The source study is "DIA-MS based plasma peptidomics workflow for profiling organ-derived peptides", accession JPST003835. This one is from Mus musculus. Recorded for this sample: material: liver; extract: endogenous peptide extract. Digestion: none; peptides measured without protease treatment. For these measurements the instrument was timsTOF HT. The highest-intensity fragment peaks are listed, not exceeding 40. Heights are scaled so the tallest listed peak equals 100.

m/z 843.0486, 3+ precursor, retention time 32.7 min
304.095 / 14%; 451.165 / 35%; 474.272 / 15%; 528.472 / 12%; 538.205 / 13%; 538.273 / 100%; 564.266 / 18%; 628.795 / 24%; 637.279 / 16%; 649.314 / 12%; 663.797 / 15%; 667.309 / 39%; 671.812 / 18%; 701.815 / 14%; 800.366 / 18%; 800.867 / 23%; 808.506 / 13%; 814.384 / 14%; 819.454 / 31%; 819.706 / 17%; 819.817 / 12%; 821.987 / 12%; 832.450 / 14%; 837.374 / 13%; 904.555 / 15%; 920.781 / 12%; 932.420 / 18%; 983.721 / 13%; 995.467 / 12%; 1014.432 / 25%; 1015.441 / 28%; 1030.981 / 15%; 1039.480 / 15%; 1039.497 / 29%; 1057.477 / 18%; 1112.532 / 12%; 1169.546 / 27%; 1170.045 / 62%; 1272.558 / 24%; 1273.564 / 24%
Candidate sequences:
- FENFQYESRAQINHNIAM[+15.9949]QNG: 90%
Elemental formula: C108H159N33O36S
Mass error: -4.2 ppm
Cleavages seen: 6 of 20
Protein: Myozenin-2 (Myoz2, Q9JJW5)
Species: Mus musculus
Precursor neutral mass: 2526.124 Da
Order not shown by the fragments: F1-F4, Q5-A10, H14-Q19, N20-G21
Fragment matches:
564.266 y10^2
814.384 b13^2
837.374 precursor-17^3
995.467 y17^2
1014.432 y9
1015.441 y9 M+1
1169.546 b19^2
1170.045 b19^2 M+1
1272.558 b10
1273.564 b10 M+1